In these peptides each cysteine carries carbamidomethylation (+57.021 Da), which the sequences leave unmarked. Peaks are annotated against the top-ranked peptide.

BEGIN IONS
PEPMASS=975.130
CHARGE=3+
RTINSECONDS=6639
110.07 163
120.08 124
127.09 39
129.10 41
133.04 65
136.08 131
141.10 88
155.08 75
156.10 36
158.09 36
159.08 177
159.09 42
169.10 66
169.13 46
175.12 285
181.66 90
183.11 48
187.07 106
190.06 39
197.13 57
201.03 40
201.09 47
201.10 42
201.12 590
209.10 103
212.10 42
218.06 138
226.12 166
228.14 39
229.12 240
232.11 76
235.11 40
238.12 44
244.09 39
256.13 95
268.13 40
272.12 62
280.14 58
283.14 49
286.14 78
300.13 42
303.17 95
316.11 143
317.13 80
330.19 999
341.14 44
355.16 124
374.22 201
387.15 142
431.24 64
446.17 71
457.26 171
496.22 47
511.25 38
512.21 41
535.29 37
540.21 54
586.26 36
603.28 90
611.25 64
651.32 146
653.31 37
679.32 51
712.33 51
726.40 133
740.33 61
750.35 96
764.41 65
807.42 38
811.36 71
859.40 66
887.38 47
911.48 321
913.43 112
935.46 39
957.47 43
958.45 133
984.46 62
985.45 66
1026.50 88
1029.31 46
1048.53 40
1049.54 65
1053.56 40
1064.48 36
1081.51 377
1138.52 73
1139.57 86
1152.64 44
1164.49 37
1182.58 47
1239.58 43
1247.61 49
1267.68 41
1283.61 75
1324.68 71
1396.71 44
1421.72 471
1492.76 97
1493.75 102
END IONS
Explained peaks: y1 +R at 175.12 | y3 +AQ at 374.22 | y4 +G at 431.24 | y6 +GY at 651.32 | y7 +L at 764.41 | y8 +F at 911.48 | y9 +D at 1026.50 | y10 +L at 1139.57 | y12 +GQ at 1324.68 | y13 +P at 1421.72 | y14 +A at 1492.76 | b2 +DI at 229.12 | b3 +G at 286.14 | b4 +C at 446.17 | y1-NH3 at 158.09 | b3-H2O at 268.13 | a2 at 201.12 | int(APG) at 226.12 | int(AHA) at 280.14 | int(PGQ) at 283.14 | int(GCV) at 317.13 | int(PGQLD) at 511.25 | immonium H at 110.07 | immonium F at 120.08 | immonium C(cam) at 133.04 | immonium Y at 136.08 | y14 isotope at 1493.75
Assignment: DIGCVFSIDTDAHAPGQLDFLGYGAQR - firm, 99%
Calculated mass: 2922.3607 Da; Bonds covered: 14 of 26; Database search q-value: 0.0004; From protein: Polymerase/histidinol phosphatase N-terminal domain-containing protein (Rv3856c, P96221); Residues: 282-308; Observed mass: 2922.368 Da

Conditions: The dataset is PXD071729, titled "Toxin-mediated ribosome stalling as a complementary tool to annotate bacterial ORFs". Organism: Mycobacterium tuberculosis H37Rv. The digestion used trypsin. Instrument: Orbitrap Eclipse.